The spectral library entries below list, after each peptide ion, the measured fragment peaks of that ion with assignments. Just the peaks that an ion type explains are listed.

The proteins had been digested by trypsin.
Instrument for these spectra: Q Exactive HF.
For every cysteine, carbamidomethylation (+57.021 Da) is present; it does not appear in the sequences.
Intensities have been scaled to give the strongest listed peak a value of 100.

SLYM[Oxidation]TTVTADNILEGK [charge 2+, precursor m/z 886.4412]
129.102 32 y(1)-H2O
136.076 73 imm Y
147.113 29 y(1)
173.128 35 a(2)
186.124 9 y(2)-H2O
201.123 44 b(2)
204.134 36 y(2)
311.106 15 int(YM[Oxidation])
333.177 30 y(3)
364.186 33 b(3)
446.263 29 y(4)
859.452 11 y(8)
960.498 100 y(9)
1059.565 43 y(10)
1160.617 37 y(11)
1261.661 43 y(12)
Assignment confidence: 99%

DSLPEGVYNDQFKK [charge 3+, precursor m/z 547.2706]
120.081 35 imm F
129.102 73 y(1)-H2O
130.086 18 y(1)-NH3
136.076 52 imm Y
147.113 38 y(1)
159.076 22 int(EG-CO)
173.128 23 int(SL-CO)
175.071 52 a(2)
185.056 15 b(2)-H2O
187.071 44 int(EG)
199.107 76 int(PE-CO)
201.123 24 int(SL)
203.066 52 b(2)
227.102 59 int(PE)
275.208 16 y(2)
276.170 7 int(FK)
284.123 62 int(PEG)
286.139 9 int(EGV)
298.139 47 b(3)-H2O
383.191 36 int(PEGV)
422.275 9 y(3)
442.222 30 y(11)+++
471.736 7 y(7)++
533.307 8 y(4)-NH3
549.782 18 y(9)++
550.331 18 y(4)
605.294 5 y(10)-H2O++
605.797 6 y(10)-H2O++ isotope
614.302 23 y(10)++
662.829 100 y(11)++
665.362 15 y(5)
779.401 34 y(6)
942.467 63 y(7)
1041.531 5 y(8)
1098.554 60 y(9)
1209.587 5 y(10)-H2O
1227.598 32 y(10)
Assignment confidence: 99%

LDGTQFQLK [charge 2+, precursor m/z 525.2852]
101.071 19 imm Q
120.081 31 imm F
129.102 29 y(1)-H2O
130.086 21 y(1)-NH3
131.081 9 int(GT-CO)
141.065 9 int(GT-H2O)
147.113 36 y(1)
159.076 5 int(GT)
201.123 80 a(2)
229.118 69 b(2)
230.113 9 int(TQ)
260.197 25 y(2)
269.124 5 int(GTQ-H2O)
276.134 26 int(QF)
286.139 18 b(3)
287.135 13 int(GTQ)
369.176 11 b(4)-H2O
370.244 19 y(3)-H2O
371.228 18 y(3)-NH3
388.255 20 y(3)
402.224 13 y(7)-H2O++
404.193 7 int(QFQ)
434.203 5 int(GTQF)
535.323 58 y(4)
646.354 21 y(5)-NH3
663.380 30 y(5)
764.429 10 y(6)
803.440 13 y(7)-H2O
821.450 100 y(7)
918.462 24 y(8)-H2O
936.478 96 y(8)
Assignment confidence: 99%

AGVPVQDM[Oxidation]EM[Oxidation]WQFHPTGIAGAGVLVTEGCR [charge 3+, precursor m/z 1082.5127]
101.071 10 a(2)
110.071 30 imm H
120.080 13 imm F
169.133 79 int(VP-CO)
175.118 11 y(1)
183.112 11 int(VT-H2O)
197.128 71 int(VP)
201.121 9 int(VT)
228.133 33 b(3)
235.118 9 int(HP)
297.191 10 a(4)
325.185 98 b(4)
392.167 28 y(3)
424.250 15 b(5)
440.211 36 int(PVQD)
622.257 29 y(5)
721.324 10 y(6)
779.401 31 y(16)++
834.403 31 y(7)
990.497 34 y(9)
1006.793 35 y(27)+++
1061.525 10 y(10)
1078.533 9 y(20)++
1118.551 49 y(11)
1189.602 61 y(12)
1315.598 31 y(24)-CH4SO++
1347.606 30 y(24)++
1359.705 11 y(14)
1403.117 10 y(25)-NH3++
1557.801 100 y(16)
Assignment confidence: 99%

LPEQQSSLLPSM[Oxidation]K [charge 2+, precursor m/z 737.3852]
129.102 13 y(1)-H2O
183.149 10 a(2)
211.143 9 b(2)
340.184 9 b(3)
355.160 14 int(PEQ)
381.177 9 y(3)
414.233 56 y(4)-CH4SO
478.232 100 y(4)
483.218 12 int(PEQQ)
596.303 9 b(5)
648.841 13 y(12)-CH4SO++
680.839 36 y(12)++
705.383 13 precursor-CH4SO++
814.461 8 y(8)-CH4SO
878.461 11 y(8)
883.450 22 b(8)
1263.625 8 y(11)
Assignment confidence: 99%

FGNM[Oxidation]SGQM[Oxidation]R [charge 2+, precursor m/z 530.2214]
120.081 100 imm F
175.119 15 y(1)
177.102 9 a(2)
205.097 18 b(2)
258.156 4 y(2)-CH4SO
262.085 4 int(NM[Oxidation])
288.630 3 y(5)-H2O++
319.107 3 int(GNM[Oxidation])
319.140 21 b(3)
322.155 4 y(2)
339.154 2 y(6)-CH4SO++
371.153 5 y(6)++
386.215 3 y(3)-CH4SO
428.175 4 y(7)++
443.235 17 y(4)-CH4SO
450.208 4 y(3)
498.219 4 precursor-CH4SO++
507.233 25 y(4)
521.705 5 precursor-NH3++
576.255 4 y(5)-H2O
594.266 35 y(5)
677.302 16 y(6)-CH4SO
741.299 10 y(6)
791.346 4 y(7)-CH4SO
848.368 18 y(8)-CH4SO
912.364 11 y(8)
Assignment confidence: 99%